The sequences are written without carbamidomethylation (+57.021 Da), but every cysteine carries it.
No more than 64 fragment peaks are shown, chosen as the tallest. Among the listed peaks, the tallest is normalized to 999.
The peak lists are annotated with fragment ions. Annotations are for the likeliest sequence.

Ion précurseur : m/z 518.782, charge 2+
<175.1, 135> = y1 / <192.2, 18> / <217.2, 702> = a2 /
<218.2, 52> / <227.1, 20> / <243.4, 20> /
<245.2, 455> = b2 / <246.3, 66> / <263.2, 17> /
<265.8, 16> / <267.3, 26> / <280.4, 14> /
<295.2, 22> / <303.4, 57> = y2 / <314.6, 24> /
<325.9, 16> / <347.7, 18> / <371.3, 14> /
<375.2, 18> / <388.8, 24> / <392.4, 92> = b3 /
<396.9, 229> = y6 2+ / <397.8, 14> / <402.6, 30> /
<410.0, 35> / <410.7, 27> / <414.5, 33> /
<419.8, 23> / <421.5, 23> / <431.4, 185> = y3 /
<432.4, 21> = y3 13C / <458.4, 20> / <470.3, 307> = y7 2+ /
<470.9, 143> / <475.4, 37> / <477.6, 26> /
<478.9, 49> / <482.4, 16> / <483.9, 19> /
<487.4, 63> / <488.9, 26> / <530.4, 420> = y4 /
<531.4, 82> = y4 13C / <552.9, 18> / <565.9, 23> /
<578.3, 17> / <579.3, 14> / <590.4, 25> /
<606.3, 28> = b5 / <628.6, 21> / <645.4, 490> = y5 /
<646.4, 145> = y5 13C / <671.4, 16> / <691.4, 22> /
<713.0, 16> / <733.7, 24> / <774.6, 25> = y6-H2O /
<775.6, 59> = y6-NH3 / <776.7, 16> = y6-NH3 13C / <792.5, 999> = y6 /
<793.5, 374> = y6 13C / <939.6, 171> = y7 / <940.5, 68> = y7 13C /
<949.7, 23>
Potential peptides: {"PFFDVQKR": "99%"}
Elemental formula: C49H73N13O12; Calculated mass: 1035.5502 Da; Intensity explained: 81%; Bonds covered: 7 of 7; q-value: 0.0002; Source protein: NADH dehydrogenase [ubiquinone] iron-sulfur protein 5 (NDUFS5, A0A4X1VX77); Position in protein: 2-9; Species: Sus scrofa; Measured neutral mass: 1035.549 Da

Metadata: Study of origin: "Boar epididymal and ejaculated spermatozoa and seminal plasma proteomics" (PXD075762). The specimen is from Sus scrofa domesticus. The study characterises the proteomes of boar epididymal spermatozoa, ejaculated spermatozoa and seminal plasma to identify seminal plasma proteins bound to ejaculated sperm. Pooled samples from several boars were separated by SDS-PAGE into 20 gel bands each, and each band was analysed by nanoLC-MS/MS, in technical triplicate for the sperm samples. Experimental condition: strain: Pietrain; material: epididymal spermatozoa; health: mature fertile; fraction: gel band 18; extract: SDS extraction, SDS-PAGE in-gel tryptic digest. The protein sample was treated with trypsin for digestion. Peptides were fragmented with CID and the spectra were recorded on LTQ Orbitrap Velos. Low-resolution MS/MS; allow 0.5 m/z on fragment masses.